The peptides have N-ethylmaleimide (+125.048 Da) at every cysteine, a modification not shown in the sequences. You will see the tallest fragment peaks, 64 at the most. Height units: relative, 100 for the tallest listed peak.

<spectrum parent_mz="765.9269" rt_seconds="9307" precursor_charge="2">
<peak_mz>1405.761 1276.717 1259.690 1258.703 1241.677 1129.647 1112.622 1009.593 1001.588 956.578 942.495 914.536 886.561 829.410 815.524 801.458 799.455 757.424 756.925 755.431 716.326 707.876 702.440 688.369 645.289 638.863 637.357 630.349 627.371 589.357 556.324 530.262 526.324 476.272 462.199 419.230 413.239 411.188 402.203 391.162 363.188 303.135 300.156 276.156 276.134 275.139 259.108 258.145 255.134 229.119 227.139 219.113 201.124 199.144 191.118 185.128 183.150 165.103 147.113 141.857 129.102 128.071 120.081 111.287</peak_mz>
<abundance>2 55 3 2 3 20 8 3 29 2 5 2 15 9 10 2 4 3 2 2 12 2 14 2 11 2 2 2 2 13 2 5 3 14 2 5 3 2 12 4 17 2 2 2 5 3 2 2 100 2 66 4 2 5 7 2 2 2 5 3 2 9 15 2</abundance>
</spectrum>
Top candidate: [Delta:H(2)C(2)]-VEFQDALLLLSEK (leaning, 80%)
Ion assignments: imm. F 120.081, y1-H2O 129.102, y1 147.113, int AL 185.128, int LS 201.124, a2 227.139, b2 255.134, y2-H2O 258.145, int FQ 276.134, y2 276.156, int DAL 300.156, y3 363.188, int FQD 391.162, b3 402.203, int DALL 413.239, int FQDA 462.199, y4 476.272, b4 530.262, y10-H2O^2 556.324, y5 589.357, y11-NH3^2 630.349, y11^2 638.863, b5 645.289, y6 702.440, b6 716.326, p-H2O^2 756.925, p-H2O^2 iso1 757.424, y7 815.524, b7 829.410, y8 886.561, b8 942.495, y9 1001.588, y10-NH3 1112.622, y10 1129.647, y11-H2O 1258.703, y11-NH3 1259.690, y11 1276.717, y12 1405.761

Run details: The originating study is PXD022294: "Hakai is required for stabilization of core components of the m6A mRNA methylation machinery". Sample: Drosophila melanogaster. The sample: strain: S2R+; material: cells; silac mix: Hakai knockdown (heavy) vs lacZ control knockdown (light), forward. Proteins were proteolysed with trypsin. Spectra were recorded on Q Exactive Plus using HCD fragmentation.